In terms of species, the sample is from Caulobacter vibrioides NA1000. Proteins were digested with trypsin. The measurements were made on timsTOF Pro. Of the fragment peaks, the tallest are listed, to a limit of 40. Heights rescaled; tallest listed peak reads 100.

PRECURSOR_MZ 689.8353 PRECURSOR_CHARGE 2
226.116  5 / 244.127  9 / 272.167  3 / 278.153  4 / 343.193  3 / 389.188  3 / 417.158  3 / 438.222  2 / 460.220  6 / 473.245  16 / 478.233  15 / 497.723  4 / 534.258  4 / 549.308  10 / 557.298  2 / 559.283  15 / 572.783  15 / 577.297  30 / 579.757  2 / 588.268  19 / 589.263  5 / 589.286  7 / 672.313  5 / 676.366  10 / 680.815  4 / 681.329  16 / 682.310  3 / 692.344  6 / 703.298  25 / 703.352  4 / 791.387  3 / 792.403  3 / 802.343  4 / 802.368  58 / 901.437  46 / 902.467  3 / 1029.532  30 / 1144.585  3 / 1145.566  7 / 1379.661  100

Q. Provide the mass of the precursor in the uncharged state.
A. 1377.656 Da [(m/z − 1.00728) × 2].

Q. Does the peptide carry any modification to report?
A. None.

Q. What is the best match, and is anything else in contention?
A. AYDKVVDDSNPR (near certain)

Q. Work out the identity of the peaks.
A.
ion	m/z
internal DK	244.127
y2	272.167
internal VDDS	417.158
b4-H2O	460.220
y4	473.245
b4	478.233
b5-H2O	559.283
y10^2	572.783
b5	577.297
y5	588.268
b6	676.366
y6	703.298
b7	791.387
y7	802.368
y8	901.437
y9	1029.532

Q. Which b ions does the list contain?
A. b4, b5, b6 and b7.

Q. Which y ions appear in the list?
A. y2, y4, y5, y6, y7, y8, y9 and y10.